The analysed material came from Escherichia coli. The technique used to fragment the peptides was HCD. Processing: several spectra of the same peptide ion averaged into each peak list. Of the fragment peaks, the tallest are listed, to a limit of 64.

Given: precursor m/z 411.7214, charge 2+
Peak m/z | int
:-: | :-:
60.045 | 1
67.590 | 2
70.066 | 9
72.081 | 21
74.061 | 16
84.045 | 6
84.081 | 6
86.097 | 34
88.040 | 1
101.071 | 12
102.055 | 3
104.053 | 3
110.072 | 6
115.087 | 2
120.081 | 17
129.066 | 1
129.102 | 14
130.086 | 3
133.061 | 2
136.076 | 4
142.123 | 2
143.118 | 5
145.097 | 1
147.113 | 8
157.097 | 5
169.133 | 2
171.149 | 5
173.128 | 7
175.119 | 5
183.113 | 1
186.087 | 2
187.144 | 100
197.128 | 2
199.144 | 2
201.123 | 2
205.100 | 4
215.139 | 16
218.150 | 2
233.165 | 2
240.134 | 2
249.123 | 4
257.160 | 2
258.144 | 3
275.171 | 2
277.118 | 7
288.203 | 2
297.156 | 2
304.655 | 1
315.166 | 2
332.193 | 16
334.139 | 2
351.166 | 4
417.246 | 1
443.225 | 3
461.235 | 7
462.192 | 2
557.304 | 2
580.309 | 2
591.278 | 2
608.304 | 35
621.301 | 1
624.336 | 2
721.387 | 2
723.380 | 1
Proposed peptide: TLFEGQK
Certainty: 0.99
PTMs: none
Formula: C37H59N9O12
Species: Escherichia coli
Peak labels: a1 at 74.061; imm(E-18) at 84.045; imm(K-17) at 84.081; imm(L/I) at 86.097; imm(Q) at 101.071; imm(E) at 102.055; imm(F) at 120.081; y1-18 at 129.102; y1-17 at 130.086; y1 at 147.113; internal GQ at 186.087; a2 at 187.144; b2-18 at 197.128; b2 at 215.139; internal FE-28 at 249.123; y2-18 at 257.160; y2-17 at 258.144; y2 at 275.171; internal FE at 277.118; y5^2 at 304.655; y3-17 at 315.166; y3 at 332.193; internal FEG at 334.139; y4-18 at 443.225; y4 at 461.235; internal FEGQ at 462.192; y5-17 at 591.278; y5 at 608.304; y6 at 721.387